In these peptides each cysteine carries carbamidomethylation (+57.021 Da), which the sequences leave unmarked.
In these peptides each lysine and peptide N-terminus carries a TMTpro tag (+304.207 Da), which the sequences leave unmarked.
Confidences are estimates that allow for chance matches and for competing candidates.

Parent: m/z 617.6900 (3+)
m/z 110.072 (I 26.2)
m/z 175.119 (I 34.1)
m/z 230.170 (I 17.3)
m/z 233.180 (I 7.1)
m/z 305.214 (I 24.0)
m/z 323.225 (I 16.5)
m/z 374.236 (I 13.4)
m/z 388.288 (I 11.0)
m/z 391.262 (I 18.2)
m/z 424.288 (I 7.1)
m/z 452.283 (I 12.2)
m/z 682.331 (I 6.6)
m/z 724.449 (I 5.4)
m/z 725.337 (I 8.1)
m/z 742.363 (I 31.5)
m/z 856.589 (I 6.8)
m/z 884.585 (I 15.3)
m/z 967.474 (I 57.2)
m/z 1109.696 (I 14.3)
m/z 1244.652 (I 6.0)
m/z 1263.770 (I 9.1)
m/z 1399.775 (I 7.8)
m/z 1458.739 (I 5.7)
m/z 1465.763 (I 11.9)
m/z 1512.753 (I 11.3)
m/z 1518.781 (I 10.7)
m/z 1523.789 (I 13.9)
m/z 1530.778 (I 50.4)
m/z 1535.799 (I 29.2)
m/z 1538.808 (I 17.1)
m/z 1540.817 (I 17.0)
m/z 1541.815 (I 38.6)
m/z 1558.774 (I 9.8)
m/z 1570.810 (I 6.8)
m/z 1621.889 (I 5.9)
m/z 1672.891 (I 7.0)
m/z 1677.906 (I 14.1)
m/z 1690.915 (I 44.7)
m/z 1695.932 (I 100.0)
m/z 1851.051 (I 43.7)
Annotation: y_1 +R 175.119; y_6 742.363; y_8 +PQ 967.474; y_9 +K 1399.775; b_1 +F 452.283; b_2 +K 884.585; b_4 +PQ 1109.696; b_6 +PG 1263.770; y_6-NH3 725.337; a_1 424.288; a_2 856.589; prec 1851.051; H immonium 110.072; cleaved tag 305.214
Potential peptides: {"FKPQPGHFER": 0.99}
Formula: C74[13C]14H133N19[15N]4O20; Calculated mass: 1850.0448 Da; Mass error: +1.8 ppm; Explained intensity: 38%; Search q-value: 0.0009; Protein match: Sorting and assembly machinery component 50 homolog (SAMM50, A0A9F2KV54); Protein positions: 177-186; Cleavage: one end was not made by the enzyme; Order not shown by the fragments: P3-Q4, P5-G6, H7-E9

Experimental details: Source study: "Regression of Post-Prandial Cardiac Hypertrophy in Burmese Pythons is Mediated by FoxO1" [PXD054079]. Sample from Python bivittatus. Recorded for this sample: material: heart ventricle tissue; mixed: pooled feeding timepoints (TMT multiplex). Cleaved with trypsin. Source instrument: Q Exactive HF-X. These are deconvoluted peaks, so an ion of higher charge, the precursor included, can appear at its 1+ m/z.